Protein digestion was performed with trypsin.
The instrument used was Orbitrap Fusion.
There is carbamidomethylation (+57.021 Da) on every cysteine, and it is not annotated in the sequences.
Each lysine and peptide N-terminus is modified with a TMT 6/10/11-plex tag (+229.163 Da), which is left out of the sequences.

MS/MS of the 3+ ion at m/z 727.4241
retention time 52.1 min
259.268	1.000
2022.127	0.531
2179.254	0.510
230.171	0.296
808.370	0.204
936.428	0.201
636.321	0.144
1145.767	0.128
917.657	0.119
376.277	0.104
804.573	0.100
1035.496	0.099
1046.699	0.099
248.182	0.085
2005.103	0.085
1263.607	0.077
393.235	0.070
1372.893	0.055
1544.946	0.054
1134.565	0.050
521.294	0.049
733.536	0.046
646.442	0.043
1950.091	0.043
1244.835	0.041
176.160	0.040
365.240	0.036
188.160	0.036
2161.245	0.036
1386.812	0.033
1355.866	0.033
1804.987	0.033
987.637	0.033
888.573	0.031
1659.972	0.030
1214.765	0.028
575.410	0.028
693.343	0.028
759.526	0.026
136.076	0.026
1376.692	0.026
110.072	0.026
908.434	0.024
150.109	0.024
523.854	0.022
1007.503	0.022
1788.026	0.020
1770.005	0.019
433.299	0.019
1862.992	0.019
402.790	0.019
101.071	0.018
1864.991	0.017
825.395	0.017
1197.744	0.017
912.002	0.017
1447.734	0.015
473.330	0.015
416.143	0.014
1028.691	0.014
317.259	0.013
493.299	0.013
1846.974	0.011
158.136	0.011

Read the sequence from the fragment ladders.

Precursor neutral mass is 2179.250 Da (m/z 727.4241, charge state 3+).

The y series is read from the C-terminus and starts from water plus a proton (19.018):
y1 376.277: +357.259 = K(+229.16)
y2 733.536: +357.259 = K(+229.16)
y3 804.573: +71.037 = A
y4 917.657: +113.084 = L/I
y5 1046.699: +129.042 = E
y6 1145.767: +99.068 = V
y7 1244.835: +99.068 = V
y8 1372.893: +128.058 = Q
y10 1544.946: +172.053 = a gap that may be D + G (this step gives no order)
y11 1659.972: +115.026 = D
y12 1788.026: +128.054 = Q
Gap between the last y ion and the whole peptide (MH+): 392.23 = Y with the terminal +229.16

Beginning at a proton (1.007), read the b ions from the N-terminus:
b1 393.235: +392.228 = Y with the terminal +229.16
b2 521.294: +128.059 = Q
b3 636.321: +115.027 = D
b4 693.343: +57.022 = G
b5 808.370: +115.027 = D
b6 936.428: +128.058 = Q
b7 1035.496: +99.068 = V
b8 1134.565: +99.069 = V
b9 1263.607: +129.042 = E
b10 1376.692: +113.085 = L/I
b11 1447.734: +71.042 = A
b12 1804.987: +357.253 = K(+229.16)
Mass difference, last b ion to MH+ minus H2O: 357.26 = K(+229.16)

Match: YQDGDQVVEIAKK, calculated mass 2179.246 Da. The mass differences alone cannot distinguish L from I.

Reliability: firm, 99%
Marked peaks: 101.07 = immonium Q, 136.08 = immonium Y, 230.17 = tag ion, 365.24 = a1, 376.28 = y1, 393.24 = b1, 402.79 = y3 2+, 416.14 = internal QDGD, 493.30 = a2, 521.29 = b2, 523.85 = y5 2+, 636.32 = b3, 693.34 = b4, 733.54 = y2, 804.57 = y3, 808.37 = b5, 908.43 = a6, 917.66 = y4, 936.43 = b6, 1007.50 = a7, 1028.69 = y5-H2O, 1035.50 = b7, 1046.70 = y5, 1134.57 = b8, 1145.77 = y6, 1244.84 = y7, 1263.61 = b9, 1355.87 = y8-NH3, 1372.89 = y8, 1376.69 = b10, 1447.73 = b11, 1544.95 = y10, 1659.97 = y11, 1770.01 = y12-H2O, 1788.03 = y12, 1804.99 = b12